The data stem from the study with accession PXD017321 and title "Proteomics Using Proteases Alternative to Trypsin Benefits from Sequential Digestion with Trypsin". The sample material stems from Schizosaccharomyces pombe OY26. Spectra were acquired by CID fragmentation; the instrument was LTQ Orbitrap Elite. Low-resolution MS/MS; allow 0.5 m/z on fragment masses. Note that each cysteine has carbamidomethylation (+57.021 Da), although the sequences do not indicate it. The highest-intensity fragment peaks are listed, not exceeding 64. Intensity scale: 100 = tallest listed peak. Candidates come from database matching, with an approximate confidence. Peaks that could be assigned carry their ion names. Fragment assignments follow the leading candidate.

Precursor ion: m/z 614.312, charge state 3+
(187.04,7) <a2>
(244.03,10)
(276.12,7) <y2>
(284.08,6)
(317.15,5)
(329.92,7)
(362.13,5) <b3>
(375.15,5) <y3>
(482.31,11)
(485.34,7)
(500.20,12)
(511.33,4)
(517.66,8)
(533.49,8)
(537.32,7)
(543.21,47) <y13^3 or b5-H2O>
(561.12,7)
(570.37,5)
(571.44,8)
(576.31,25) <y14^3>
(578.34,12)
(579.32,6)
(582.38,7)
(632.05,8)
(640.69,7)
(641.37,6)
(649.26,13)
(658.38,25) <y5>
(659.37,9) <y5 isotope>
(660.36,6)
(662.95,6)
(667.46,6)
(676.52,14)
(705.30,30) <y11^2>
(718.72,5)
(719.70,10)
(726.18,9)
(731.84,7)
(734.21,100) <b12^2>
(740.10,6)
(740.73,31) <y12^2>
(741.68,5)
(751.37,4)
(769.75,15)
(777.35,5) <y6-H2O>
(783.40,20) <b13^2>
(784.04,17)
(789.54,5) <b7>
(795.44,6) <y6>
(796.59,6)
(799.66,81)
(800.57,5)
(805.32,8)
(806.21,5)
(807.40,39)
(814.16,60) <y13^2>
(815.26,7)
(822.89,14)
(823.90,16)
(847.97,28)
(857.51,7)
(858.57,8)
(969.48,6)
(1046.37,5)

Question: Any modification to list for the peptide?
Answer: No, none.

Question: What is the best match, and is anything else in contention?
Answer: DVFAKVEQEHPWVKE, probability 99%

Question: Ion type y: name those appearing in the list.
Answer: y2, y3, y5, y6, y11, y12, y13 and y14.

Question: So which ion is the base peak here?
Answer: It is b12^2 at m/z 734.21: the first 12 residues (DVFAKVEQEHPW), charge 2+.

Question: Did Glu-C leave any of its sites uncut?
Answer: It contains 2, located after E7 and E9.

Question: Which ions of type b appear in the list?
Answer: b3, b7, b12 and b13.